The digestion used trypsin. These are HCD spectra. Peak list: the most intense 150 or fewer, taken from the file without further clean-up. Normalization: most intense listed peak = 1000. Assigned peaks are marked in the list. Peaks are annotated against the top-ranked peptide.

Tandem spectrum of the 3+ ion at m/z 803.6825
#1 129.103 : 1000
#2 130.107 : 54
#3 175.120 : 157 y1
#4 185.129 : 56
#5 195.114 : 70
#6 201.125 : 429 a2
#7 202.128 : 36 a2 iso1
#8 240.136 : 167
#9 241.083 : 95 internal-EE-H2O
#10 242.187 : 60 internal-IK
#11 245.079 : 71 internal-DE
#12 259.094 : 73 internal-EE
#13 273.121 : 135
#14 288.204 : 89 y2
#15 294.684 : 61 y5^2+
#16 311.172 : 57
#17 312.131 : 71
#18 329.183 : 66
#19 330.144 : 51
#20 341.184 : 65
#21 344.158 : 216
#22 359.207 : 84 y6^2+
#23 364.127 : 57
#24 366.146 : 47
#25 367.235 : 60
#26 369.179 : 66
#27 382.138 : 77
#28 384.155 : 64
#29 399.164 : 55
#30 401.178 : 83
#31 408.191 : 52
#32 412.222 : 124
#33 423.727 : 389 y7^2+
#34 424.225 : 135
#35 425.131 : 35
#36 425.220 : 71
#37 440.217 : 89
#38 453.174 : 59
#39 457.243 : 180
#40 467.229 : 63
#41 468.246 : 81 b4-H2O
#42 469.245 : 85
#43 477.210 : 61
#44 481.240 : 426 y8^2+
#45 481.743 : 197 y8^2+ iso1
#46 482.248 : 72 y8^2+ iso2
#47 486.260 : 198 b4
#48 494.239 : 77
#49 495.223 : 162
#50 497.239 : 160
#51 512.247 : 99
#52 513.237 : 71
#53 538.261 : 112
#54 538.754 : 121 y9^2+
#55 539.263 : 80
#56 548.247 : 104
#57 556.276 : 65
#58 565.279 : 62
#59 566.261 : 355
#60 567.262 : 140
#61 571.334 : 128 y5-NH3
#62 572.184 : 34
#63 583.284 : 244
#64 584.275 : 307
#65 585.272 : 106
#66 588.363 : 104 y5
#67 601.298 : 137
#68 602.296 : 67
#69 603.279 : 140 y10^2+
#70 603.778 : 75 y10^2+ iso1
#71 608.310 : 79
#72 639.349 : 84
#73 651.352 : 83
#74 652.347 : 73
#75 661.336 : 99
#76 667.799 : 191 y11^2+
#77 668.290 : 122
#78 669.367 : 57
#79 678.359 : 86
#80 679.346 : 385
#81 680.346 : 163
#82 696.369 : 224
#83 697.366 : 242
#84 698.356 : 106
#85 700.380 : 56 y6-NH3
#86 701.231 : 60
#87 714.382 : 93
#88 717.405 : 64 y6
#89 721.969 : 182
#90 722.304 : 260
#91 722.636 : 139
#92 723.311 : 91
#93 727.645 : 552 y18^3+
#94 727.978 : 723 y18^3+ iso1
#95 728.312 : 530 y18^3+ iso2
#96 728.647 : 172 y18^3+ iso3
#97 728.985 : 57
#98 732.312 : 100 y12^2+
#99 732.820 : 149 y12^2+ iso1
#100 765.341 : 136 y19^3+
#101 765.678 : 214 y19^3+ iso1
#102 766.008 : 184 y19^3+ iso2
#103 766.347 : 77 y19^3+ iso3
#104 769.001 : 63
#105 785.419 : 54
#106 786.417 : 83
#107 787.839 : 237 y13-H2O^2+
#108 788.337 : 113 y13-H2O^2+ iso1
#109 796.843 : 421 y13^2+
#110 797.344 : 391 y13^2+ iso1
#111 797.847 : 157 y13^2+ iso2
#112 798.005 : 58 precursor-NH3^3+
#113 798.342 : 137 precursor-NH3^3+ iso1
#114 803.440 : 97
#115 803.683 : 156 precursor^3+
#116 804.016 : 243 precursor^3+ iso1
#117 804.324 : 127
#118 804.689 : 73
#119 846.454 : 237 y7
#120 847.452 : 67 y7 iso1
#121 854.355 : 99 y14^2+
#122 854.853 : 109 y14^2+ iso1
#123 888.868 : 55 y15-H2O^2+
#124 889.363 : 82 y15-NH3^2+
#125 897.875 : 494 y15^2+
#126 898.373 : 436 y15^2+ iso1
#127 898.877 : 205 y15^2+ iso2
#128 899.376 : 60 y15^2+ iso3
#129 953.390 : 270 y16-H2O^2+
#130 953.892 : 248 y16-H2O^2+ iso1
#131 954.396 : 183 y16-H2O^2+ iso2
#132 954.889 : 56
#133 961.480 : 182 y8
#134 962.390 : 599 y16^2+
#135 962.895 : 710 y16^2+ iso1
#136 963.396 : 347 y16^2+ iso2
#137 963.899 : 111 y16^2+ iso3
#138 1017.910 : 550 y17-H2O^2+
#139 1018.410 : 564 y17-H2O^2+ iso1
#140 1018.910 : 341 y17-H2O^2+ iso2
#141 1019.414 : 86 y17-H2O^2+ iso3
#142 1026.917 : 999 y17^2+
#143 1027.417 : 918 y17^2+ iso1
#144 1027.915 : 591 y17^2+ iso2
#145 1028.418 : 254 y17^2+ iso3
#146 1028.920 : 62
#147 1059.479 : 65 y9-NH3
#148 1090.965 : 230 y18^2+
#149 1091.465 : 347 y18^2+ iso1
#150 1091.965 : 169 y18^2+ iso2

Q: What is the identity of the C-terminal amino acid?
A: The residue is arginine (R).

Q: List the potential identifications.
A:
1. DIKEESDEEEEDDEESGRLR (prob. 99%)